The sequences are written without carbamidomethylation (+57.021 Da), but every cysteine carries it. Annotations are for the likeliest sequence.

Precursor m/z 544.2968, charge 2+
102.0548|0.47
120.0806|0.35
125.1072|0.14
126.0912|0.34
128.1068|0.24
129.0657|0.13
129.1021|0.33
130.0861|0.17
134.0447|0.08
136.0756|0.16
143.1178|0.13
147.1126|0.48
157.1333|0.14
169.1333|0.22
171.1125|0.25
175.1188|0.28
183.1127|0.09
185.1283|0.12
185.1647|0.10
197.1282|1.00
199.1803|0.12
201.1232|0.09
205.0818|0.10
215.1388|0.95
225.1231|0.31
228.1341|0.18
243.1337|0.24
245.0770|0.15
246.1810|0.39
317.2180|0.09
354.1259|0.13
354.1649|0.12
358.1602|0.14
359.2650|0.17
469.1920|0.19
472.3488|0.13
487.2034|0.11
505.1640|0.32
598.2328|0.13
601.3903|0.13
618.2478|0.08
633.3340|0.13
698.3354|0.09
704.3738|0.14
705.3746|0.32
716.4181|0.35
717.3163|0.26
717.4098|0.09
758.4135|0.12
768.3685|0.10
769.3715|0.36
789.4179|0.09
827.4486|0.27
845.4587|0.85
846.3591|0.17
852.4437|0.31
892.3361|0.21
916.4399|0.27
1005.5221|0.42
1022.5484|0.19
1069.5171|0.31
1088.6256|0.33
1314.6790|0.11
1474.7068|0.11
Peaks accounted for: y1 = 147.1126, y2 = 246.1810, y3 = 359.2650, y4 = 472.3488, y5 = 601.3903, y6 = 716.4181, y7 = 845.4587, b2 = 243.1337, b4 = 487.2034, y1-H2O = 129.1021, y1-NH3 = 130.0861, y7-H2O = 827.4486, b2-H2O = 225.1231, b3-H2O = 354.1649, b4-H2O = 469.1920, b5-H2O = 598.2328, a1 = 102.0548, a2 = 215.1388, internal IED = 358.1602
Sequences that fit:
  EIEDELIVK (confident)
Modified residues: none | Mass error: -1.7 ppm | Share of listed intensity explained: 39% | Cleavages seen: 7 of 8 | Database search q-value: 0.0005

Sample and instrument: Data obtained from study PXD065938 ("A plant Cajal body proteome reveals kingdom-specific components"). Taxonomy: Nicotiana benthamiana. Sample conditions: material: leaf nuclear fractions and isolated Cajal bodies; extract: fluorescence-activated sorted nuclei and particles, crosslink reversed; method: label-free, Orbitrap Exploris 480, top20 HCD; pooled peak list. The digest was prepared with trypsin. Fragments with a clear isotope pattern were recalculated as singly charged ions.